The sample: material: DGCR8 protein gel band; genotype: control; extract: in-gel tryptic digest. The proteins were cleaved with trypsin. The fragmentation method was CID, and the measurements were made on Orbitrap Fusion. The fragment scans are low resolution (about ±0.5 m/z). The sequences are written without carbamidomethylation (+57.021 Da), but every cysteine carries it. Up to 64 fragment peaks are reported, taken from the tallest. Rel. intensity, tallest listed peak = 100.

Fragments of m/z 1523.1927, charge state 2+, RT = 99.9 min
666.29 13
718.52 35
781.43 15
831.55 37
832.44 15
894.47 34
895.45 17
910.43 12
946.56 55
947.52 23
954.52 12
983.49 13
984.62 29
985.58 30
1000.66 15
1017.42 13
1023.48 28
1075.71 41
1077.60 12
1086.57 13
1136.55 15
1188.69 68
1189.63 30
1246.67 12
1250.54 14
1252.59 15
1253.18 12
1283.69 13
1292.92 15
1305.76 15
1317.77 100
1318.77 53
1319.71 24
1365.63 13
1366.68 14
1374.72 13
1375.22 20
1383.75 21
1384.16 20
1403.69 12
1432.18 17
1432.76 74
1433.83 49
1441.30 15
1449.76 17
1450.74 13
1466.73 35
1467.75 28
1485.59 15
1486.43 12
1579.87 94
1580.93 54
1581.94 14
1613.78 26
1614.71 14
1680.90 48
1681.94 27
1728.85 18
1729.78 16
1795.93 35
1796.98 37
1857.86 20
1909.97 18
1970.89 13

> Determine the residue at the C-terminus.
Phenylalanine, written F.

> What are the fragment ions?
ion	m/z
y7	666.29
y8 +D	781.43
y9 +L	894.47
y10 +E	1023.48
y11 +L	1136.55
y12 +N	1250.54
y13 +D	1365.63
y14 +T	1466.73
y15 +F	1613.78
y16 +D	1728.85
y17 +E	1857.86
y18 +L	1970.89
b6	718.52
b7 +L	831.55
b8 +D	946.56
b9 +E	1075.71
b10 +L	1188.69
b11 +E	1317.77
b12 +D	1432.76
b13 +F	1579.87
b14 +T	1680.90
b15 +D	1795.93
b16 +N	1909.97
b24^2	1383.75
b7 iso1	832.44
y9 iso1	895.45
b8 iso1	947.52
b10 iso1	1189.63
b11 iso1	1318.77
b12 iso1	1433.83
y14 iso1	1467.75
b13 iso1	1580.93
y15 iso1	1614.71
b14 iso1	1681.94
y16 iso1	1729.78
b15 iso1	1796.98

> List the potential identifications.
1. RVEYAVLDELEDFTDNLELDEEGAGGF [secure, 99%]

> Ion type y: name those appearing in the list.
y7, y8, y9, y10, y11, y12, y13, y14, y15, y16, y17 and y18.